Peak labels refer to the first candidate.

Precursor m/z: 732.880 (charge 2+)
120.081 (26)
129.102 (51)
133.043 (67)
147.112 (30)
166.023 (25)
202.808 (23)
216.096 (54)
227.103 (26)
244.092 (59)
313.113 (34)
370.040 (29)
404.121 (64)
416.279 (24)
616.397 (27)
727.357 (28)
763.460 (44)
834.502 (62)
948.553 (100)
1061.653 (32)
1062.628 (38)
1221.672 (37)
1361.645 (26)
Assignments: y1 (147.112), y4 (416.279), y6 (616.397), y7 (763.460), y8 (834.502), y9 (948.553), y10 (1061.653), y11 (1221.672), b2 (244.092), b3 (404.121), y1-H2O (129.102), a2 (216.096), Imm-F (120.081), Imm-C(cam) (133.043)
Interpretation: NEC[+57.0215]LNAFTVGLVK
Confidence: 0.99
Modified residues: carbamidomethylation on C3
Molecular formula: C64H105N17O20S
Calculated mass: 1463.7443 Da
Matched intensity: 75%
Bond coverage: 8 of 12
Protein match: FANCD2 (fcd-2, Q9U2H4)

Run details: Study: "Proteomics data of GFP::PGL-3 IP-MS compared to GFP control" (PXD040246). This sample is of Caenorhabditis elegans origin. Conditions of this sample: material: embryos; treatment: heat stress (26 °C); extract: GFP-Trap immunoprecipitation. Peptides were produced with trypsin as the protease. Instrument = Orbitrap Exploris 480; fragmentation = HCD.